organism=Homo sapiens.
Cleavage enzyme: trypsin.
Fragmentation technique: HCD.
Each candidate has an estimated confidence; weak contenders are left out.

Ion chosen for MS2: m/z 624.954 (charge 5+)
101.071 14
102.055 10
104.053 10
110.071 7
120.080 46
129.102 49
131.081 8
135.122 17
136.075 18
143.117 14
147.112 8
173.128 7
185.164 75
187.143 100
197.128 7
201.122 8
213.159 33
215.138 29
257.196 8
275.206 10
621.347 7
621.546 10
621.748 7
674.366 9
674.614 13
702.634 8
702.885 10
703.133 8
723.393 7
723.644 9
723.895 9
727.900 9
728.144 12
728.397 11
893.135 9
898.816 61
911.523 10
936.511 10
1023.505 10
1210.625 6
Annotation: 147.112: y1, 275.206: y2, 911.523: y7, 898.816: y22(3+), 936.511: y23(3+), 213.159: b2, 129.102: y1-H2O, 257.196: y2-H2O, 185.164: a2, 621.347: parent-H2O(5+), 621.546: parent-NH3(5+), 102.055: immonium E, 120.080: immonium F, 621.748: parent-NH3(5+)+i
Possible peptides:
- VLTLSDDLERTIEERVNILFDFVKKK (about even, 60%)
- another sequence or form (about even, 40%)